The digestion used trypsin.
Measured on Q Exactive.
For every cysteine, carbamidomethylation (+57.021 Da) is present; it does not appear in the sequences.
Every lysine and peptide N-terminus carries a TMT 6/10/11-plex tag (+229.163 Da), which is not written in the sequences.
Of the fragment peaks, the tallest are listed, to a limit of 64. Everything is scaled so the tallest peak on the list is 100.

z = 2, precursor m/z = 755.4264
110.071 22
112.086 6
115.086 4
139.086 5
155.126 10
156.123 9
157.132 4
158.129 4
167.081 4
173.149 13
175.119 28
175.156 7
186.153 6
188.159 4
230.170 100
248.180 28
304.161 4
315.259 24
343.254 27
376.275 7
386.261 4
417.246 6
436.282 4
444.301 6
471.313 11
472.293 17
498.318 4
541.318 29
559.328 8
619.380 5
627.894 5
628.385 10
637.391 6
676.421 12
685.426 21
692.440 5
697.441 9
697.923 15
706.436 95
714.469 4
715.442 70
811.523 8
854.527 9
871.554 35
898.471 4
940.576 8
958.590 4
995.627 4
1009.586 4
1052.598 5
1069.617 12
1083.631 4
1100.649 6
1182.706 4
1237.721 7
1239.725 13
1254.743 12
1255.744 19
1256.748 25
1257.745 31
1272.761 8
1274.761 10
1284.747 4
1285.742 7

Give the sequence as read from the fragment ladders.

With m/z 755.4264 and charge 2+, the precursor has a neutral mass of 1508.838 Da.

The y ladder begins at 19.018 (water plus a proton) and is read from the C-terminus:
y1 175.119: +156.101 = R
y2 304.161: +129.042 = E
y3 417.246: +113.085 = L/I
y5 871.554: +454.308 = a gap, perhaps K(+229.16) + P
Step from the last y ion to MH+: 638.29 = unidentified residues

In the b series, reading runs from the N-terminus and begins at a proton (1.007):
b1 343.254: +342.247 = L/I with the terminal +229.16
b2 472.293: +129.039 = E

Between the cleavages of b 472.293 and y 871.554, by the precursor mass: 167.01 = S(+79.97)

Result: LES(ph)<454.308>LER, incomplete where a mass is shown. L stands for leucine or isoleucine, which have the same mass.

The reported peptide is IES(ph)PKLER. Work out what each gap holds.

454.308 Da is PK(tmt), whose residues add up to 454.311.
Whole peptide: calculated 1508.837 Da, measured 1508.838.

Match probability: 0.99
Ions assigned: imm(R-NH3) (112.086), y1 (175.119), intact tag (230.170), y2 (304.161), a1 (315.259), b1 (343.254), y3 (417.246), y5²⁺ (436.282), a2 (444.301), b2 (472.293), b5-H3PO4²⁺ (498.318), b3-H3PO4 (541.318), b7-H3PO4²⁺ (619.380), int(PKLE) (697.441), precursor-H3PO4²⁺ (706.436), y5-NH3 (854.527), y5 (871.554), y6-H3PO4 (940.576), b5-H3PO4 (995.627), y7-H3PO4 (1069.617)